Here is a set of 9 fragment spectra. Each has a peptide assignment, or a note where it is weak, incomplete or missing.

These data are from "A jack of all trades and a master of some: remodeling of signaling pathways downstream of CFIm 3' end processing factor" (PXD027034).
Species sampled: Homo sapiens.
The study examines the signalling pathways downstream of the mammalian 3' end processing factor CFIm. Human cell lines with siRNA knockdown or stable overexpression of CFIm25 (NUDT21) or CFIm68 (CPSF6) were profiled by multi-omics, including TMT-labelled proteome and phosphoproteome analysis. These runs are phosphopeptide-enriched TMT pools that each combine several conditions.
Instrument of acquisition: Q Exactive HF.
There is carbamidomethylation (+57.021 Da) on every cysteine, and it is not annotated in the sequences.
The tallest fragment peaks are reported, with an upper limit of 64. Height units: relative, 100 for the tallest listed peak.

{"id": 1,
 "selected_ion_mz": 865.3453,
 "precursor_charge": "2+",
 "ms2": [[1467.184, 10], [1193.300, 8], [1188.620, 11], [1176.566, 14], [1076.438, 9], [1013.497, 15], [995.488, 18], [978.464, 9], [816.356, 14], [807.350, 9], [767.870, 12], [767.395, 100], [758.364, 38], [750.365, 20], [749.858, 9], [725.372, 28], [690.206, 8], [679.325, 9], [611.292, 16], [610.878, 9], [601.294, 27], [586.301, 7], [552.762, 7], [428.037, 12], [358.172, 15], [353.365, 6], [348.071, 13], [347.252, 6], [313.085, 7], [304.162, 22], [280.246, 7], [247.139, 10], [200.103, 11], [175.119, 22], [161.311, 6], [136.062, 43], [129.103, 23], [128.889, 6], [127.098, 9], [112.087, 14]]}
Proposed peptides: no peptide assigned

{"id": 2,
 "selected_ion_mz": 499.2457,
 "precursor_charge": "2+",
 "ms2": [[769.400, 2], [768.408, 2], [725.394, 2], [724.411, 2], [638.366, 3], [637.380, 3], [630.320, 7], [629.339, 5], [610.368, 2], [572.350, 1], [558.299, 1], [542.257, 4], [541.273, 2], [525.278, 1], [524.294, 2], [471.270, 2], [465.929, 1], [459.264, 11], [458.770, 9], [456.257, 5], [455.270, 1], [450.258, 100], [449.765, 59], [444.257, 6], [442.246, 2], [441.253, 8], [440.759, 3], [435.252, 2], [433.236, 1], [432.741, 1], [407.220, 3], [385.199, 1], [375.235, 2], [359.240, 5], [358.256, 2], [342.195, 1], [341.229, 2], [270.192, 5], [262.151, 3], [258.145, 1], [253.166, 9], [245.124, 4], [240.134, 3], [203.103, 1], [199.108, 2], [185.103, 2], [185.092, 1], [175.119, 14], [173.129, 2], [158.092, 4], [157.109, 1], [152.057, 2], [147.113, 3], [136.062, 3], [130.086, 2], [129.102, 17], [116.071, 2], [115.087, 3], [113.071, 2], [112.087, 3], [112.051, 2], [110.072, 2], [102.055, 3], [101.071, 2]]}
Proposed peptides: unassigned

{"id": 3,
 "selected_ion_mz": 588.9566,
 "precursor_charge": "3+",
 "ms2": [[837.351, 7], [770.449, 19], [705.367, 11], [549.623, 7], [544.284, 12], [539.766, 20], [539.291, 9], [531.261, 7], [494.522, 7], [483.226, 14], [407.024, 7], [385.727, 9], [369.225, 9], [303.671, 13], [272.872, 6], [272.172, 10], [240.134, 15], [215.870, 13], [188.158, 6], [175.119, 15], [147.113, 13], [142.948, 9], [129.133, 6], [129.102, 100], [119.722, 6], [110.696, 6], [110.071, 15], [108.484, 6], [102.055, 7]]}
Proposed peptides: not identified

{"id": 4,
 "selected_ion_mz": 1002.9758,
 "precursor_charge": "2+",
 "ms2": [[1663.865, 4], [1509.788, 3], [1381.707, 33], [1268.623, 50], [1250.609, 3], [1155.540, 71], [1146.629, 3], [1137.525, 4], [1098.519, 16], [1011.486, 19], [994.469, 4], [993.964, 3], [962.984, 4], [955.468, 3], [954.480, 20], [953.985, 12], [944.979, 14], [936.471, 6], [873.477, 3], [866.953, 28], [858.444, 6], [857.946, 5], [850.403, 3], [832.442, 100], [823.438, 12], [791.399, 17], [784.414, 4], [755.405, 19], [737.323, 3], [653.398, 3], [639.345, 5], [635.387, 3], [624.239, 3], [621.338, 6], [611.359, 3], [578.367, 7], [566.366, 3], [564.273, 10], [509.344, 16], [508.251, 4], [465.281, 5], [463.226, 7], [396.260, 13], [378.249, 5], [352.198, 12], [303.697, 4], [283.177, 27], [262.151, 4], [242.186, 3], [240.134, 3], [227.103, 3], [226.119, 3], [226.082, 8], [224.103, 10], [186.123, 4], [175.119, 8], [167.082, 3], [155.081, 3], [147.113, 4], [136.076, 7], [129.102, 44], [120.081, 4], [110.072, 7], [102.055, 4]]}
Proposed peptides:
1. SSS[Phospho]PGKLLGSGYGGLTGGSSR: 0.75
2. S[Phospho]SSPGKLLGSGYGGLTGGSSR: 0.20
The site of the modification is ambiguous.
Peak identities (first sequence): y_18²⁺ 832.442, y_13 1155.540, y_14 1268.623, y_15 1381.707, int PGK 283.177, parent-H3PO4²⁺ isotope 954.480, y_16²⁺ 755.405, y_11 1011.486, y_9 791.399, y_12 1098.519, int PGKLL 509.344, int PGKL 396.260, parent-H3PO4²⁺ 953.985, y_6 564.273, y_1 175.119, y_5 463.226, imm. Y 136.076, b_7-H3PO4 639.345, y_13-H2O 1137.525, b_10 994.469, y_18 1663.865, y_2 262.151, int GK 186.123, b_8 850.403, b_6 624.239, b_7 737.323, y_14-H2O 1250.609, int PG 155.081, int KL 242.186, int PGKLLG 566.366, parent-H2O²⁺ 993.964

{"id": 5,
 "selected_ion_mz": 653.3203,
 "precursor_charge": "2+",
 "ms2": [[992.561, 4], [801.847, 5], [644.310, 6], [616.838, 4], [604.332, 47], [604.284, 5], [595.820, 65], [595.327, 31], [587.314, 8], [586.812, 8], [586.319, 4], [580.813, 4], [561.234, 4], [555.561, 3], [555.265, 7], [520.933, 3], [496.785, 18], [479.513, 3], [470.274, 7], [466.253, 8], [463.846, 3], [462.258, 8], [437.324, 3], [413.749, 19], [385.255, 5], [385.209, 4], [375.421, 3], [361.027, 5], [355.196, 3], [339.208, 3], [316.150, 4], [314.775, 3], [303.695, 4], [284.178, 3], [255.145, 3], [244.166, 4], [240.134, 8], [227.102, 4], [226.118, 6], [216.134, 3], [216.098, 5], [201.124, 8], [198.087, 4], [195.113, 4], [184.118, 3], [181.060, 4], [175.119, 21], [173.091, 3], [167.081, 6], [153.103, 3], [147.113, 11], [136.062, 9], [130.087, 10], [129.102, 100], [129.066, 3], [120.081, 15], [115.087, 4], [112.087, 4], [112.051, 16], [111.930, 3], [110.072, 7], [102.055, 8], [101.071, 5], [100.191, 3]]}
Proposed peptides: not identified

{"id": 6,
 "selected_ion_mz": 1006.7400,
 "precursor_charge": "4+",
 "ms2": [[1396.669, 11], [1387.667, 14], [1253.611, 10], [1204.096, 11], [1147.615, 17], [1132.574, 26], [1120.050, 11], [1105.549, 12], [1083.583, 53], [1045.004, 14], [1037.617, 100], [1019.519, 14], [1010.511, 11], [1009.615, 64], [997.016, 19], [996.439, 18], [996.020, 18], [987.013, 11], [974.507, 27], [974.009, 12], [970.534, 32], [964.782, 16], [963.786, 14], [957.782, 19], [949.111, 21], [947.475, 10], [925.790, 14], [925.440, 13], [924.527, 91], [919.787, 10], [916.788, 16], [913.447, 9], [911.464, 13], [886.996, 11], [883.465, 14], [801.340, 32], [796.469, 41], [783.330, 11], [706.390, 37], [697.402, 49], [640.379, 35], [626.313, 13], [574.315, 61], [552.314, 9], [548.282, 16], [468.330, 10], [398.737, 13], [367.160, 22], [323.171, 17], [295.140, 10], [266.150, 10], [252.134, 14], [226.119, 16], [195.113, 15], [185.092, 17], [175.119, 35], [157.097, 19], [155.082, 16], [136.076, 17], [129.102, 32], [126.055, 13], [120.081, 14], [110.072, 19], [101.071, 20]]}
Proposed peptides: none found

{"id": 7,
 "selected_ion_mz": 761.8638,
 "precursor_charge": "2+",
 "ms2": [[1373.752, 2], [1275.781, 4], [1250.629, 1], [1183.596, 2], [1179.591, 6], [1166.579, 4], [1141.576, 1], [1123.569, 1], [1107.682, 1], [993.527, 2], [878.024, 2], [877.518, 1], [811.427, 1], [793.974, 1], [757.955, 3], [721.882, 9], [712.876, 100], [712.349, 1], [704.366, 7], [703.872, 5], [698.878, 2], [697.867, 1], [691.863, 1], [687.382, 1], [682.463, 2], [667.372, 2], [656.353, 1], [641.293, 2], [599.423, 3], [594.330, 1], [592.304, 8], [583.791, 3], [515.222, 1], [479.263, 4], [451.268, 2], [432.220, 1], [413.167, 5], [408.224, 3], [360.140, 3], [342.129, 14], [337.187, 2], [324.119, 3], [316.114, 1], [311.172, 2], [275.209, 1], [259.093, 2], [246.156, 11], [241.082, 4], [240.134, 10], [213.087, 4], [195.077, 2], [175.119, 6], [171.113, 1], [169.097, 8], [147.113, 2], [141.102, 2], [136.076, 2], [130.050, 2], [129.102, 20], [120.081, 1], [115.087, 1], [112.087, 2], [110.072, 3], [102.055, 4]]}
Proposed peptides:
1. [Acetyl]-AKPCGVRLS[Phospho]GEAR: 0.99
Peak identities: parent-H3PO4²⁺ 712.876, y_2 246.156, y_11-H3PO4²⁺ 592.304, y_1 175.119, b_11-H3PO4 1179.591, imm. E 102.055, y_11²⁺ 641.293, b_9-H3PO4 993.527, y_11-H3PO4 1183.596, imm. R-NH3 112.087, b_12-H3PO4 1250.629, y_4 432.220, y_12-H3PO4²⁺ 656.353, b_7 811.427

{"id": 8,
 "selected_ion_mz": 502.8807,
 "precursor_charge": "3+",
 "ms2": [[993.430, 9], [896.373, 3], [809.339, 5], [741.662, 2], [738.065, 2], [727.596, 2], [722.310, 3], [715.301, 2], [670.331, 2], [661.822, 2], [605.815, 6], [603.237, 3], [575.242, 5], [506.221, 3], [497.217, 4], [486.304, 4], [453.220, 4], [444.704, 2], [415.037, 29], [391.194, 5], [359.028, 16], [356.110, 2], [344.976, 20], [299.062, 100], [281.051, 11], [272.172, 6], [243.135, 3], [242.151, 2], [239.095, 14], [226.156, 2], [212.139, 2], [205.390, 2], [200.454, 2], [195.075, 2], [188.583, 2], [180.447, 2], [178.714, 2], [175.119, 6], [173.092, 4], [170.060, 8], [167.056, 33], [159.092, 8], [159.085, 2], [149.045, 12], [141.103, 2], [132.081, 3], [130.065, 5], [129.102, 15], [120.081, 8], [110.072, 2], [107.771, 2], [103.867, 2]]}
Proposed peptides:
1. WTKPSSFS[Phospho]DSER: 0.90
2. WTKPSS[Phospho]FSDSER: 0.05
The site of the modification is ambiguous.
Peak identities (first sequence): y_9-H3PO4 993.430, imm. W 159.092, imm. F 120.081, y_1 175.119, y_5-H3PO4 575.242, y_3 391.194, y_7-H3PO4 809.339, parent-NH3³⁺ 497.217, y_6-H3PO4 722.310, y_4 506.221, y_8-H3PO4 896.373, b_6-NH3 670.331

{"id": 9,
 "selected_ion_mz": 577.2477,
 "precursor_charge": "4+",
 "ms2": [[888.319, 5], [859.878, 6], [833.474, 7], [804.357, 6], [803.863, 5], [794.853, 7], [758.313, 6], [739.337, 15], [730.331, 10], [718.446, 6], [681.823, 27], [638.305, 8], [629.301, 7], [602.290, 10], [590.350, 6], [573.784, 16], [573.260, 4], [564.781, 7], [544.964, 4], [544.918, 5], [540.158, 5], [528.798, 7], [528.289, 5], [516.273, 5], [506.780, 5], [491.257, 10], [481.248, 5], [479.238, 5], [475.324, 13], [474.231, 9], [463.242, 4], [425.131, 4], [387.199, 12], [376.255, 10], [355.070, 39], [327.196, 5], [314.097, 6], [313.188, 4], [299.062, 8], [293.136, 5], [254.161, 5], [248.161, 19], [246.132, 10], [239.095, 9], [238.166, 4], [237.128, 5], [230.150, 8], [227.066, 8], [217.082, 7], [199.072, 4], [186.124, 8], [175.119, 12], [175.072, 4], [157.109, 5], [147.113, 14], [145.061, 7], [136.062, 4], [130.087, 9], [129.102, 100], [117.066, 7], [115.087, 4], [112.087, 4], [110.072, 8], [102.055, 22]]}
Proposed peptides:
1. SGKNSQEDSEDS[Phospho]EDKDVKTK: 0.98
Peak identities: y_1-H2O 129.102, y_12-H3PO4²⁺ 681.823, imm. E 102.055, y_2 248.161, y_10-H3PO4²⁺ 573.784, y_13-H3PO4²⁺ 739.337, y_1 147.113, y_4 475.324, b_4 387.199, b_6 602.290, y_3 376.255, y_1-NH3 130.087, b_5 474.231, y_2-H2O 230.150, y_11-H3PO4²⁺ 638.305, a_2 117.066, y_7 833.474, b_2 145.061, y_5 590.350, y_14-H3PO4²⁺ isotope 804.357, y_6 718.446, b_6-NH3²⁺ 293.136, y_9-H3PO4²⁺ 516.273, y_14-H3PO4²⁺ 803.863, y_4²⁺ 238.166